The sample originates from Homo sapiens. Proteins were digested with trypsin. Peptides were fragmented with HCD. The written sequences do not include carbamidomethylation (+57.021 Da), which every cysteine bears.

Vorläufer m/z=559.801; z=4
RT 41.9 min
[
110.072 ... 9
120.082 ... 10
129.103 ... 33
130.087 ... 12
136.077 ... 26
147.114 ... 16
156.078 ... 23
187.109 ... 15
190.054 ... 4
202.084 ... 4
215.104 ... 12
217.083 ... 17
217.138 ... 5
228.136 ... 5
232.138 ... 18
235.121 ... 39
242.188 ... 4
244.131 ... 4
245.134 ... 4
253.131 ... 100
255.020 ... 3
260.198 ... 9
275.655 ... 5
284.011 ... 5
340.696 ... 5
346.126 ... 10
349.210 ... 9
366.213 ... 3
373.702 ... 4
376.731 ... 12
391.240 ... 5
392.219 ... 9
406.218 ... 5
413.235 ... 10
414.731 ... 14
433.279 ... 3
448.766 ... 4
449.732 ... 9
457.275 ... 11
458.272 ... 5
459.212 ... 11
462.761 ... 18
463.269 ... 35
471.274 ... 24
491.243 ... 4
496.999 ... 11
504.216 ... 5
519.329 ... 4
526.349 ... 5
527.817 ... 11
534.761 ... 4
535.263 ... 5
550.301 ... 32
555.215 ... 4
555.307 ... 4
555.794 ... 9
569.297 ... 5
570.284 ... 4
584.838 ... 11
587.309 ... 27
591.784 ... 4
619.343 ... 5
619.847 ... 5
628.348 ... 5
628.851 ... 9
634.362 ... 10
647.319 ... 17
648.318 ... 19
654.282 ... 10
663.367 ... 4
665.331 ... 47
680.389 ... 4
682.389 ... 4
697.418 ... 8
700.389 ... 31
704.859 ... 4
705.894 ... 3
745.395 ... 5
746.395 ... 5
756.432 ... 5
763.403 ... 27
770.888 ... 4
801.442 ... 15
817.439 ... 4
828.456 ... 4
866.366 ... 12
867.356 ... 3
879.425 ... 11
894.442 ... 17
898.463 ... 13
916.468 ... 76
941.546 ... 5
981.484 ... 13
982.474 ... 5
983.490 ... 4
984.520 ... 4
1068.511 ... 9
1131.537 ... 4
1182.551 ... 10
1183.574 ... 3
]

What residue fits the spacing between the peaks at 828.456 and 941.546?
Measured gap 113.090 versus residue mass 113.084: a match to leucine or isoleucine (L/I).

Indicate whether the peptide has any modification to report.
None to report.

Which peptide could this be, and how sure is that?
#1 RKLQGNMLLNSSMEDKMLK 99%

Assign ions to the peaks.
129.103 → y1-H2O
130.087 → y1-NH3
147.114 → y1
242.188 → y2-H2O
260.198 → y2
340.696 → b6-NH3(2+)
349.210 → b6(2+)
391.240 → y3
406.218 → b7-NH3(2+)
414.731 → b7(2+)
462.761 → b8-NH3(2+)
471.274 → b8(2+)
491.243 → y8(2+)
504.216 → internal-MEDK
519.329 → y4
526.349 → b4
527.817 → b9(2+)
534.761 → y9(2+)
535.263 → y9(2+)+i
584.838 → b10(2+)
591.784 → y10(2+)
619.343 → b11-H2O(2+)
619.847 → b11-NH3(2+)
628.348 → b11(2+)
634.362 → y5
648.318 → y11(2+)
680.389 → b6-NH3
697.418 → b6
704.859 → y12(2+)
745.395 → y6-H2O
763.403 → y6
828.456 → b7
894.442 → y7
941.546 → b8
981.484 → y8
1068.511 → y9
1182.551 → y10

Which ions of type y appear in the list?
y1, y2, y3, y4, y5, y6, y7, y8, y9, y10, y11 and y12.

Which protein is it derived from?
Ermin (ERMN, Q8TAM6), residues 62 to 80.

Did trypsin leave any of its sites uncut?
No cut occurred after R1, K2 and K16, so the count is 3.